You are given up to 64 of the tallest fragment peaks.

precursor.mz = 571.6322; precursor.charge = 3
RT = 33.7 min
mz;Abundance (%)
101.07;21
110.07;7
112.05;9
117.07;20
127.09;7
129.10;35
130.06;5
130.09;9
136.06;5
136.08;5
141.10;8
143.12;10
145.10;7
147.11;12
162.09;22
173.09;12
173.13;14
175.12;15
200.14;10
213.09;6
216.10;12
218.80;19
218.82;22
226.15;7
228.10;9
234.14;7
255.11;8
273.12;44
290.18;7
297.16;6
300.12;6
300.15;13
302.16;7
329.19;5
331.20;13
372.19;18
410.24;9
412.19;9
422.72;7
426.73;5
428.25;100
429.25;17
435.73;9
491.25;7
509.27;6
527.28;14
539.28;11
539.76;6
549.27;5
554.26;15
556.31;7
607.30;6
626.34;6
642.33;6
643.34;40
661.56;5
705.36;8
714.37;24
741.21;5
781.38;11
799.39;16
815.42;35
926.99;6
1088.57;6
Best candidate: (cam)-SQVKPDSVTASQPPSK
Confidence: medium
Peak labels: imm Q 101.07, a1 117.07, y1-18 129.10, y1-17 130.09, int(TA-28) 145.10, y1 147.11, int(TA) 173.09, int(PD) 213.09, int(SQ) 216.10, int(KP) 226.15, y2 234.14, b2-18 255.11, b2 273.12, int(PDS) 300.12, y3 331.20, b3 372.19, y4-18 410.24, y4 428.25, b9-18^2 491.25, y5-17 539.28, y5 556.31, y12^2 607.30, y6 643.34, y7 714.37, b7-18 781.38, b7 799.39, y8 815.42

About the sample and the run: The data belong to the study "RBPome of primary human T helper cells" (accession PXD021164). Species: Homo sapiens. Recorded for this sample: material: CD4+ T helper cells (TH0 culture); treatment: UV crosslinking; extract: oligo-dT RNA interactome capture eluate, RNase treated. The peptides result from digestion with trypsin. Instrument used: Q Exactive HF. Fragmentation used: HCD.